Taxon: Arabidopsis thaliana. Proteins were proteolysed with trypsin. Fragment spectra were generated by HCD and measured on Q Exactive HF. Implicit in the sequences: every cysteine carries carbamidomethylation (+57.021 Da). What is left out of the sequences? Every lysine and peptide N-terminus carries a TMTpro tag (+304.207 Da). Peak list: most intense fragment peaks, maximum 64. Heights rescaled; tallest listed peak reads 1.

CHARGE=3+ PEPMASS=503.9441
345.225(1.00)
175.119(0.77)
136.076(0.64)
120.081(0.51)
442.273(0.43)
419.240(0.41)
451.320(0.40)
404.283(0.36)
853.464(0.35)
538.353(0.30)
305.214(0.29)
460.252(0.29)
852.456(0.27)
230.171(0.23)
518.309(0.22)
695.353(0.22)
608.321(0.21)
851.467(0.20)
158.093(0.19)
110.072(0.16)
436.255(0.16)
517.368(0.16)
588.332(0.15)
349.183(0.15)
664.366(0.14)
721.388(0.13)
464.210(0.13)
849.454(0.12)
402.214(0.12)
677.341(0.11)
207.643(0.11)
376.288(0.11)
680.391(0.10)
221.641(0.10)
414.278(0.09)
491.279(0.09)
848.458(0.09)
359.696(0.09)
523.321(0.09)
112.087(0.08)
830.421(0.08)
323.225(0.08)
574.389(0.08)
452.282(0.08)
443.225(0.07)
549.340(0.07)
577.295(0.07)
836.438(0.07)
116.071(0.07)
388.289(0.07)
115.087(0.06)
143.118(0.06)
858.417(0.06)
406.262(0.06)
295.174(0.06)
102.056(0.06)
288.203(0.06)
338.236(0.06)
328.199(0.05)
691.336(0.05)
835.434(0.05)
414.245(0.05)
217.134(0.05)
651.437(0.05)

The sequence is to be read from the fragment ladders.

The precursor m/z of 503.9441 at charge 3+ translates to a neutral mass of 1508.810 Da.

The y-ion series, read from the C-terminus, with a start of 19.018 (water plus a proton):
y1 175.119: +156.101 = R
y3 349.183: +174.064 = a gap consistent with S + S
y4 464.210: +115.027 = D
y5 577.295: +113.085 = L/I
y6 691.336: +114.041 = N
Remainder from the last y ion to MH+: 818.48 = a gap, not read here

b ladder as read from the N-terminus, with a proton (1.007) as the base:
b1 404.283: +403.276 = V with the terminal +304.21
b2 517.368: +113.085 = L/I
b3 574.389: +57.021 = G

Joining the ladders at b 574.389 and y 691.336: 245.10 = a gap, perhaps M + N

Result: VLG<gap 245.10>NLD<gap 174.064>R, incomplete where a mass is shown. L is written for L/I.

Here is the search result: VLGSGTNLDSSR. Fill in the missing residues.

SGT weighs 245.101, for the gap of 245.10.
SS weighs 174.064, for the gap of 174.064.
The whole peptide comes to 1508.812 Da, against 1508.810 measured.

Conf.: firm
Assignments: y1 (175.119), b1 (404.283), cleaved tag (305.214), y1-NH3 (158.093), b2 (517.368), y3 (349.183), y4 (464.210), a1 (376.288), R-NH3 immonium (112.087), b3 (574.389), y5 (577.295), y6 (691.336)